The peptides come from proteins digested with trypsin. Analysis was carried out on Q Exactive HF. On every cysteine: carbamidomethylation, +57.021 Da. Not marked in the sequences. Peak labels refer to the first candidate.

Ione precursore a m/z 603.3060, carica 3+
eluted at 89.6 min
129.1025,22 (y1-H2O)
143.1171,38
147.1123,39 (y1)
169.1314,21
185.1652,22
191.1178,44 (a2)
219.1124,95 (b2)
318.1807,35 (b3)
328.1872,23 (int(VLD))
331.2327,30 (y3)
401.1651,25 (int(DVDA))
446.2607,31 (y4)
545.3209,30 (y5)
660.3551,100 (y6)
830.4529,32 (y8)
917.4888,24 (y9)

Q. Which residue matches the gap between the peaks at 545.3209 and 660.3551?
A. It works out to 115.0342, which fits aspartate (D) (residue mass 115.0269).

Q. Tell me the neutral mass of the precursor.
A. The expression (m/z − 1.00728) × 3 evaluates to 1806.896 Da.

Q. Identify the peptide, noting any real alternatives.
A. FAVLDETDSGLDVDALK (99%)

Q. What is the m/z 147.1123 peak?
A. m/z 147.1123, ion y1, the last residue (K), charge 1+.

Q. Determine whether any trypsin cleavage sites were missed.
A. No missed cleavages.

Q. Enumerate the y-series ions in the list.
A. y1, y3, y4, y5, y6, y8 and y9.